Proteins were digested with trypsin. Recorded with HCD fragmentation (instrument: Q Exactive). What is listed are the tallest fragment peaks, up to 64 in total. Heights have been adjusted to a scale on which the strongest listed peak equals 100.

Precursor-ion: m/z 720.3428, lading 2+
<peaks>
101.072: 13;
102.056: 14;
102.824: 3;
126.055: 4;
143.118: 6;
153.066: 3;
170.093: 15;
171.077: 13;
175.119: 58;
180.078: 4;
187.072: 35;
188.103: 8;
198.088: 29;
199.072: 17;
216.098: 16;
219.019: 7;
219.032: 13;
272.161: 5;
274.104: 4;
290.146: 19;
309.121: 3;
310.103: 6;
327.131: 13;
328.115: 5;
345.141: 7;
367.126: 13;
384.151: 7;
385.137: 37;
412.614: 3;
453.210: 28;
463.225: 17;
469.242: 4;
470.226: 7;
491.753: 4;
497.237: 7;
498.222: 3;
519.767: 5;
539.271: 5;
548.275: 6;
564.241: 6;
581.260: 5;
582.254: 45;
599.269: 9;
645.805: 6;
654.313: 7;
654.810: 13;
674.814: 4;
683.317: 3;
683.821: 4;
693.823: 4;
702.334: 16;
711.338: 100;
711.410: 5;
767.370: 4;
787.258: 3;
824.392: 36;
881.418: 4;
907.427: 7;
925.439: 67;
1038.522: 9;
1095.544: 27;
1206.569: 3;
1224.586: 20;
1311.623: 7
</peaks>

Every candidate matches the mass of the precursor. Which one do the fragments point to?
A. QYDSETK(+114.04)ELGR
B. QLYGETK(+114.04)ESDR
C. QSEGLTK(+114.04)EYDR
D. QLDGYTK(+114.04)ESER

It's C: QSEGLTK(+114.04)EYDR.

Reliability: 99%
Marked peaks: a1 101.07 | immonium E 102.06 | y1 175.12 | int(EG) 187.07 | a2 188.10 | b2-H2O 198.09 | b2-NH3 199.07 | b2 216.10 | int(GLT) 272.16 | int(SEG) 274.10 | y2 290.15 | b3-H2O 327.13 | b3-NH3 328.12 | b3 345.14 | b4-H2O 384.15 | b4-NH3 385.14 | y3 453.21 | y6++ 463.23 | b5-H2O 497.24 | b5-NH3 498.22 | y7++ 519.77 | y8-H2O++ 539.27 | y8++ 548.28 | y4-H2O 564.24 | y4 582.25 | b6-NH3 599.27 | parent-H2O++ 711.34 | y5 824.39 | y6-H2O 907.43 | y6 925.44 | y7 1038.52 | y8 1095.54 | y9-H2O 1206.57 | y9 1224.59 | y10 1311.62